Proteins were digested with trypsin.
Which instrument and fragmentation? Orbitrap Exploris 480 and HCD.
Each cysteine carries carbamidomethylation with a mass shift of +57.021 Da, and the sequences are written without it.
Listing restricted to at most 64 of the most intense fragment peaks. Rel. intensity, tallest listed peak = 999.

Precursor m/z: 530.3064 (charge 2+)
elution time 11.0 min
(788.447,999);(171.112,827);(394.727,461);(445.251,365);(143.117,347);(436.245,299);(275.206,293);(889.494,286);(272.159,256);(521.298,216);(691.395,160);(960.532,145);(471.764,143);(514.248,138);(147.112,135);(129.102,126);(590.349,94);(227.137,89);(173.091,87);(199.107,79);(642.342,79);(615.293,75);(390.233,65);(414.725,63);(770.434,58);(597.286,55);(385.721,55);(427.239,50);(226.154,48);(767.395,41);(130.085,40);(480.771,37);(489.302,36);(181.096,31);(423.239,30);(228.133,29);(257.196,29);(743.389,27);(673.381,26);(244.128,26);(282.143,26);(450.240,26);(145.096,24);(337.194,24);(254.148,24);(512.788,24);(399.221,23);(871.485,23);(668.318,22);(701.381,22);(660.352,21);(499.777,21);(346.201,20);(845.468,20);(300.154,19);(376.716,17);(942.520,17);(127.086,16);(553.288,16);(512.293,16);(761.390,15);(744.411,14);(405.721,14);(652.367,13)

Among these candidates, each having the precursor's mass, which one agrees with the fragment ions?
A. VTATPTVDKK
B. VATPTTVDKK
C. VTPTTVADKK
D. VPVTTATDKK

B, i.e. VATPTTVDKK. Matched ions (b and y): 10 for A, 15 for B, 6 for C and 5 for D.

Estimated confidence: 0.99
What each peak is: y7 (788.447), b2 (171.112), y7^2 (394.727), y8^2 (445.251), a2 (143.117), y8-18^2 (436.245), y2 (275.206), y8 (889.494), b3 (272.159), prec-18^2 (521.298), y6 (691.395), y9 (960.532), y9-18^2 (471.764), int. PTTVD (514.248), y1 (147.112), y1-18 (129.102), y5 (590.349), int. AT (173.091), int. TP (199.107), int. PTTVDK (642.342), y3 (390.233), y7-18 (770.434), y7-18^2 (385.721), b8-18 (767.395), y1-17 (130.085), y9^2 (480.771), y4 (489.302), int. TP-18 (181.096), y2-18 (257.196), y6-18 (673.381), int. DK (244.128), int. TPT-18 (282.143), int. AT-28 (145.096), y6-18^2 (337.194), b3-18 (254.148), int. PTTV (399.221), y8-18 (871.485), y6^2 (346.201), int. TPT (300.154), y9-18 (942.520), b7-18 (652.367)